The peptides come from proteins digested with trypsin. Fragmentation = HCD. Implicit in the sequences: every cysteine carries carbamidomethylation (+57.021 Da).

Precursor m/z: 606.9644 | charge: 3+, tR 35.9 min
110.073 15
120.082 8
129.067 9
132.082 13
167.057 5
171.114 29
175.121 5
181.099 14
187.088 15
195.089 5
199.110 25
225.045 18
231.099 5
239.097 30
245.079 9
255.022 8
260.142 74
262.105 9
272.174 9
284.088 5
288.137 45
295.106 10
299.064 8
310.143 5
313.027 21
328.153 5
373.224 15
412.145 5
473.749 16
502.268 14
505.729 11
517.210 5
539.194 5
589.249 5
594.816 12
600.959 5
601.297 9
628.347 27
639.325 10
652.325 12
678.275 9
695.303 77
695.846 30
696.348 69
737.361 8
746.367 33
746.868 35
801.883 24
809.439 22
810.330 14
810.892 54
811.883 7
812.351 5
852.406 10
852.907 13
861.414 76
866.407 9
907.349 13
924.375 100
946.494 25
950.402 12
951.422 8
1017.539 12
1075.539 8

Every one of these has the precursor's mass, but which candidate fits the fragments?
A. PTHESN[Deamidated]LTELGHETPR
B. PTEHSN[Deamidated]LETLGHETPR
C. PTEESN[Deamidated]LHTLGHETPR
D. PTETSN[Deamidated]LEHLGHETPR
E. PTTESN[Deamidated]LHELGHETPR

PTETSN[Deamidated]LEHLGHETPR, listed as D. Matches among the b and y ions: 11 for A, 13 for B, 13 for C, 19 for D and 15 for E.

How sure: 99%
Matched peaks: {"110.073": "H immonium", "171.114": "a2", "175.121": "y1", "181.099": "b2-H2O", "195.089": "internal GH", "199.110": "b2", "231.099": "internal TE", "272.174": "y2", "310.143": "b3-H2O", "328.153": "b3", "373.224": "y3", "473.749": "y8++", "502.268": "y4", "505.729": "b9++", "594.816": "y10++", "600.959": "precursor-H2O+++", "601.297": "precursor-H2O+++ iso1", "639.325": "y5", "652.325": "y11++", "695.846": "y12++", "696.348": "y6", "737.361": "y13-H2O++", "746.367": "y13++", "746.868": "y13++ iso1", "801.883": "y14-H2O++", "809.439": "y7", "810.892": "y14++", "852.406": "y15-H2O++", "852.907": "y15-NH3++", "861.414": "y15++", "946.494": "y8", "1075.539": "y9"}